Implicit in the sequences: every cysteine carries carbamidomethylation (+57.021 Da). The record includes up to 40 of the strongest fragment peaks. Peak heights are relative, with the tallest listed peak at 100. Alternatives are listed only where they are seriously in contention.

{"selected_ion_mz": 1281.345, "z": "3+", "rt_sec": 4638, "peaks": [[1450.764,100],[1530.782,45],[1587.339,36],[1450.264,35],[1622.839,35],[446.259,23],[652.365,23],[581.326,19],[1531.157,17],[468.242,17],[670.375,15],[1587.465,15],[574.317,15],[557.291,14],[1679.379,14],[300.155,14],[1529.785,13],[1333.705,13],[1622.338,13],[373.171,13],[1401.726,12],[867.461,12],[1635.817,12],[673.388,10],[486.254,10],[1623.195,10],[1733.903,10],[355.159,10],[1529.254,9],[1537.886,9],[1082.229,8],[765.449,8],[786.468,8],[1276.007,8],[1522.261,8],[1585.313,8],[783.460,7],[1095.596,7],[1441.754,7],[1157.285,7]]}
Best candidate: SVGELLALCPHLESFSYASSRPQLAGTLALVQGLEK
Posterior probability: 0.90
Modified residues: only the fixed ones; Chemical formula: C171H277N45O53S; Calculated monoisotopic mass: 3841.0084 Da; Taxon: Phaeodactylum tricornutum; Neutral mass: 3841.013 Da; Residues whose order the peaks leave open: S1-E4, H11-R21, P22-A29, G33-K36
Peak assignments: 300.155 -> internal GEL, 355.159 -> b4-H2O, 373.171 -> b4, 446.259 -> y4, 468.242 -> b5-H2O, 486.254 -> b5, 557.291 -> y5-NH3, 574.317 -> y5, 581.326 -> b6-H2O, 652.365 -> b7-H2O, 670.375 -> b7, 673.388 -> y6, 765.449 -> b8-H2O, 783.460 -> b8, 786.468 -> y7, 1401.726 -> y26²⁺, 1441.754 -> y27-NH3²⁺, 1450.264 -> y27²⁺, 1450.764 -> y27²⁺ 13C, 1537.886 -> y15, 1585.313 -> b30²⁺, 1622.338 -> y30²⁺, 1622.839 -> y30²⁺ 13C, 1635.817 -> b15-H2O

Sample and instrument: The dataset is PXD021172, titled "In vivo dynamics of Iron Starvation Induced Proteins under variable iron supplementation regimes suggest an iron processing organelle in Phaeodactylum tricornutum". Taxon: Phaeodactylum tricornutum. The sample: material: cells. Protease for the digest: trypsin. Instrument of acquisition: Q Exactive Plus.